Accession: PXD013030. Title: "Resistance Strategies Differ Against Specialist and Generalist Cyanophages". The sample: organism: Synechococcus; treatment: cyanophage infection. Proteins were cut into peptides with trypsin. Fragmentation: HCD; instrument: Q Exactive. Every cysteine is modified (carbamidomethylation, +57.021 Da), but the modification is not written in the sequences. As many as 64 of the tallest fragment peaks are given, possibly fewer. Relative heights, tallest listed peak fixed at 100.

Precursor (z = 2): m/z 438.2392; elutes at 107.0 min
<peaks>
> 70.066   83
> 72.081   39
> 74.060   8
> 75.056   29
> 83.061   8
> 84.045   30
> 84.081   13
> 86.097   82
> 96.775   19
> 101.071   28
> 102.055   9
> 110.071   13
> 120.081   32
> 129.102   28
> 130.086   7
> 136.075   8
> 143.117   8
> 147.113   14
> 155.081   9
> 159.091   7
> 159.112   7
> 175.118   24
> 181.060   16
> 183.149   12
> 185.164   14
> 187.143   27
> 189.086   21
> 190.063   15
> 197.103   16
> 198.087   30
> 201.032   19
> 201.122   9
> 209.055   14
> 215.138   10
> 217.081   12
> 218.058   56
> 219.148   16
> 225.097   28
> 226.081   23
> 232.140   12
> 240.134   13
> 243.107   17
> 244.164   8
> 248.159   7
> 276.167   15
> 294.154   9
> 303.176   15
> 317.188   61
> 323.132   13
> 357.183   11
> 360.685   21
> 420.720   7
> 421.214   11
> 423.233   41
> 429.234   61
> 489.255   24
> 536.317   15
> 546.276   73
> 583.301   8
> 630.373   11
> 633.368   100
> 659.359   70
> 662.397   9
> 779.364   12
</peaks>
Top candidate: QNPLFTR
Conf.: 99%
Competing matches: none
Modifications: none; Formula: C39H62N12O11; Explained intensity: 45%; Cleavages seen: 5 of 6; Order not fixed by the main ion series: Q1-N2
Peak identities:
70.066 → imm(P)
74.060 → imm(T)
84.045 → imm(Q-17)
86.097 → imm(L/I)
101.071 → a1
120.081 → imm(F)
175.118 → y1
225.097 → b2-18
226.081 → b2-17
243.107 → b2
276.167 → y2
317.188 → y5(2+)
323.132 → b3-17
423.233 → y3
429.234 → precursor-18(2+)
536.317 → y4
633.368 → y5